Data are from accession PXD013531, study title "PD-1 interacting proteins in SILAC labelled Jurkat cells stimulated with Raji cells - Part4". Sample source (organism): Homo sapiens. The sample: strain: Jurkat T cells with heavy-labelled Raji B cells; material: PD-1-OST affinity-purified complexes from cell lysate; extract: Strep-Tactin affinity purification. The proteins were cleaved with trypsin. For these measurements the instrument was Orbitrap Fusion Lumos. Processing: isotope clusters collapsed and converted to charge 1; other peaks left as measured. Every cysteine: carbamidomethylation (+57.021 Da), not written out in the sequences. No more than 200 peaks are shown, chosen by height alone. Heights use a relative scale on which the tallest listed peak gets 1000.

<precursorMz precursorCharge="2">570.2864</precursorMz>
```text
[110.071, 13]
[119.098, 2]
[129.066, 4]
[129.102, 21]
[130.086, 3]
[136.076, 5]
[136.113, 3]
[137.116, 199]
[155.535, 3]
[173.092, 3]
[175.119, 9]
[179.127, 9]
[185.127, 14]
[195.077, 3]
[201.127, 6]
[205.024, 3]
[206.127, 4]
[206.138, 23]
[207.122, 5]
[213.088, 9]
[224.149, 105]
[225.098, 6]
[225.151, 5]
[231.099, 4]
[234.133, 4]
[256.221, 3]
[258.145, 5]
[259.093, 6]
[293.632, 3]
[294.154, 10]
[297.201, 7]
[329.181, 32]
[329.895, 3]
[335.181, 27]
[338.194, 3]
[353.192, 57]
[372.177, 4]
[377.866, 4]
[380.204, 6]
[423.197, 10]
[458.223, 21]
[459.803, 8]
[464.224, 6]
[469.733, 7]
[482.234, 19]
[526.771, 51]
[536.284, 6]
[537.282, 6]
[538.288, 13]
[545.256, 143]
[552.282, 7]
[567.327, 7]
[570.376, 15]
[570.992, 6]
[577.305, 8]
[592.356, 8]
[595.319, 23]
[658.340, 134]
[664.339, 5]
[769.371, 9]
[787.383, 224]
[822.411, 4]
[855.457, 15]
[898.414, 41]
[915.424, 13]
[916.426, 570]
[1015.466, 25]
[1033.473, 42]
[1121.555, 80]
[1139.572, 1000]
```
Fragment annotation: 185.127 y1; 329.181 y3; 458.223 y4; 545.256 y5; 658.340 y6; 787.383 y7; 916.426 y8; 526.771 y9(2+); 224.149 b2; 353.192 b3; 482.234 b4; 595.319 b5; 769.371 y7-H2O; 898.414 y8-H2O; 206.138 b2-H2O; 207.122 b2-NH3; 335.181 b3-H2O; 464.224 b4-H2O; 577.305 b5-H2O; 664.339 b6-H2O; 567.327 a5; 1139.572 prec; 231.099 int EE-CO; 259.093 int EE; 372.177 int EEL; 225.151 b2 isotope
Assignment: SK[+8.0142]EELSEGSR[+10.0083]
Certainty: 0.99
Molecular formula: C32[13C]12H76N8[15N]6O20
Explained intensity: 80%
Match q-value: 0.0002
Source protein: Trimeric intracellular cation channel type A (TMEM38A, Q9H6F2)
Protein's organism: Homo sapiens
Order taken from the database: G8-S9